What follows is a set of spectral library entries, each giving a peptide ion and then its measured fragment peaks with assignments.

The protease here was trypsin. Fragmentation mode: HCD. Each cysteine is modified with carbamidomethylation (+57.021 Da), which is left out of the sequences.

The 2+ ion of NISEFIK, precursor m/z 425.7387
102.055 : 2 imm. E
104.053 : 1
110.072 : 5
120.081 : 13 imm. F
127.087 : 41
127.099 : 1
129.103 : 9 y1-H2O
130.086 : 6 y1-NH3
136.076 : 6
141.102 : 3
143.117 : 1
147.113 : 10 y1
155.082 : 75
155.116 : 4
159.093 : 1
173.129 : 1
175.119 : 6
181.098 : 1
183.114 : 4
183.149 : 12
187.145 : 1
199.108 : 1
199.181 : 2
200.140 : 22 a2
201.122 : 1
204.135 : 2
211.144 : 5
215.139 : 3
217.082 : 4
223.109 : 1
223.156 : 1
228.135 : 2 b2
233.165 : 2
240.170 : 6
248.158 : 1
250.156 : 1
251.152 : 1
253.093 : 2
260.197 : 5 y2
268.167 : 5
292.182 : 7
313.189 : 1
356.193 : 9
364.150 : 6
366.179 : 1
373.165 : 1
373.221 : 20
373.708 : 2
407.265 : 2 y3
408.713 : 3
486.307 : 4
536.309 : 2 y4
557.231 : 1
566.335 : 2
583.358 : 100
600.396 : 1
623.340 : 13 y5
625.363 : 1
696.442 : 6
735.416 : 1
736.416 : 3 y6
738.441 : 1
746.407 : 2
P(correct): 99%

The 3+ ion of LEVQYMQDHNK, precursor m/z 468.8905
146.061 : 10
147.113 : 68 y1
164.070 : 9
166.061 : 10
167.081 : 23
175.118 : 8
183.113 : 15
185.093 : 15
185.165 : 55
201.124 : 19
209.093 : 8
210.026 : 9
211.108 : 14
213.161 : 14
215.139 : 40 a2
223.157 : 15
226.119 : 24
228.134 : 16
233.094 : 30
234.124 : 13
243.134 : 33 b2
244.096 : 8
244.130 : 14 y2-NH3
246.182 : 10
250.119 : 100
251.151 : 53
252.110 : 16
261.157 : 47 y2
278.115 : 18
301.131 : 27
350.221 : 8
365.195 : 11
382.191 : 8
391.199 : 8
398.216 : 17 y3
400.199 : 13
409.247 : 37
411.726 : 8
414.215 : 27
416.723 : 19
442.212 : 9
460.244 : 8
463.217 : 15 prec-NH3^3+
523.233 : 11 y8-H2O^2+
523.728 : 12 y8-NH3^2+
528.255 : 9
530.725 : 9
539.233 : 23
546.305 : 46
553.270 : 8
563.264 : 8
595.779 : 8
610.283 : 15
641.298 : 12 y5
645.309 : 11
659.390 : 63
669.367 : 8
691.316 : 8
772.337 : 16 y6
822.450 : 13
832.435 : 27
935.406 : 28 y7
940.399 : 15
1046.424 : 10
P(correct): 99%

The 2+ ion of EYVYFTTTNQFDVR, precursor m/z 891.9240
169.096 : 9
175.120 : 41 y1
185.055 : 10
202.081 : 13
235.143 : 11 int YV-CO
263.140 : 13 int YV
265.119 : 66 a2
274.188 : 70 y2
275.104 : 16 b2-H2O
283.142 : 23
285.122 : 8
293.114 : 100 b2
374.173 : 17 b3-H2O
392.183 : 34 b3
435.273 : 28
517.265 : 14
550.299 : 21
673.293 : 12
778.386 : 24 y6
875.430 : 11
879.437 : 24 y7
980.476 : 35 y8
1081.532 : 70 y9
1082.521 : 44
1132.505 : 14
1228.598 : 64 y10
1230.571 : 12
1279.591 : 14
1391.667 : 60 y11
1392.649 : 43
1480.627 : 16
P(correct): 99%

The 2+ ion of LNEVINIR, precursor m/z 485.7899
102.055 : 7 imm. E
104.053 : 18
110.072 : 29
120.081 : 38
129.066 : 24
129.103 : 35
130.087 : 16
136.076 : 37
146.093 : 11
147.113 : 38
156.077 : 29
158.100 : 14
159.092 : 8
175.119 : 36 y1
183.113 : 27
183.149 : 7
197.129 : 10
199.182 : 11
200.140 : 18 a2
201.124 : 7
203.121 : 45
211.107 : 24 b2-NH3
211.146 : 7
217.134 : 12
226.083 : 8
227.175 : 10
228.135 : 48 b2
231.118 : 11
244.097 : 9
249.159 : 8
260.197 : 12
266.160 : 9
271.177 : 7 y2-NH3
284.174 : 10
288.204 : 7 y2
289.098 : 8
326.172 : 19
340.151 : 16 b3-NH3
342.208 : 8
342.719 : 14
343.163 : 8 int NEV
357.179 : 16 b3
385.220 : 7 y3-NH3
393.215 : 11
402.247 : 26 y3
411.220 : 21
436.220 : 10
439.261 : 17
456.243 : 9 b4
477.758 : 11
515.331 : 100 y4
515.422 : 7
596.250 : 13
614.400 : 57 y5
627.316 : 11
684.432 : 46
692.411 : 10
709.338 : 8
738.453 : 12
739.456 : 21
743.443 : 93 y6
774.383 : 13
840.466 : 10 y7-NH3
857.487 : 52 y7
P(correct): 99%

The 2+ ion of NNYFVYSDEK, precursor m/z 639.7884
136.076 : 100 imm. Y
147.113 : 27 y1
173.129 : 4
175.120 : 3
184.072 : 8
186.087 : 5
195.041 : 6
200.140 : 2
201.098 : 4 a2
201.124 : 4
212.067 : 12 b2-NH3
229.094 : 26 b2
240.135 : 3
246.182 : 9
249.160 : 2
251.151 : 3
258.146 : 11 y2-H2O
265.119 : 8
276.156 : 15 y2
283.145 : 75
293.113 : 7
297.120 : 8
311.140 : 16
315.130 : 4
320.173 : 6
347.136 : 4
348.168 : 37
361.199 : 8
375.131 : 7 b3-NH3
391.186 : 5 y3
392.156 : 12 b3
410.207 : 3 int YFV
433.258 : 6
439.220 : 15
461.252 : 18
478.214 : 11 y4
493.240 : 4
494.214 : 3
495.174 : 3 int YSDE
511.255 : 3
534.299 : 6
540.269 : 14
560.321 : 10
590.314 : 7
623.268 : 2 y5-H2O
653.352 : 9
674.317 : 4
688.383 : 5
701.354 : 7
718.376 : 10
740.349 : 19 y6
817.443 : 17
821.389 : 2
832.423 : 3
838.432 : 28
887.417 : 19 y7
903.471 : 5
930.532 : 10
949.461 : 10
967.475 : 38
1032.518 : 8
1050.473 : 10 y8
1130.539 : 10
1132.559 : 2
P(correct): 99%